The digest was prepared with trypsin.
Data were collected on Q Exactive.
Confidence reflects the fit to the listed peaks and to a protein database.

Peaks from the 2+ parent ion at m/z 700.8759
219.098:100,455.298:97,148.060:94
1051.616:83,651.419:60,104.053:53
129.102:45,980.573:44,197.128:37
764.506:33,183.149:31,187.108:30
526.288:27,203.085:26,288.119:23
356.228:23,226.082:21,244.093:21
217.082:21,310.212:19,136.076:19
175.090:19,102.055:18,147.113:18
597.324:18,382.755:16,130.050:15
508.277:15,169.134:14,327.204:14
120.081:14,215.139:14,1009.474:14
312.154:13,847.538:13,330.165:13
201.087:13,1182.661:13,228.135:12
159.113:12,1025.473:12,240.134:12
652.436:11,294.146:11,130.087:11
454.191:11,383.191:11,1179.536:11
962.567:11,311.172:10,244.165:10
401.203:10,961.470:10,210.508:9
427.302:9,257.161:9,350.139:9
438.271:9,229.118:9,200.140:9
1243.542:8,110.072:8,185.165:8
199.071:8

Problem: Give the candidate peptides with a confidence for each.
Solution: KQVVPVLTDAMAE
Match confidence: 0.99

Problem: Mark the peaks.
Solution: 148.060 y1, 219.098 y2, 350.139 y3, 257.161 b2, 356.228 b3, 455.298 b4, 651.419 b6, 764.506 b7, 382.755 b7^2, 980.573 b9, 1051.616 b10, 1182.661 b11, 130.050 y1-18, 201.087 y2-18, 240.134 b2-17, 438.271 b4-17, 847.538 b8-18, 962.567 b9-18, 427.302 a4, 169.134 internal VP-28, 175.090 internal AM-28, 197.128 internal VP, 199.071 internal TD-18, 200.140 internal QV-28, 203.085 internal AM, 215.139 internal LT, 217.082 internal TD, 228.135 internal QV, 288.119 internal TDA, 310.212 internal PVL, 312.154 internal LTD-18, 327.204 internal QVV, 330.165 internal LTD, 401.203 internal LTDA, 526.288 internal PVLTD, 597.324 internal PVLTDA, 102.055 imm(E), 104.053 imm(M)

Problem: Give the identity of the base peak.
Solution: m/z 219.098 corresponds to y2, i.e. the last 2 residues (AE), charge 1+.

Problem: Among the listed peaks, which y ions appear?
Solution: y1, y2 and y3.

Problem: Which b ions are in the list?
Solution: b2, b3, b4, b6, b7, b9, b10 and b11.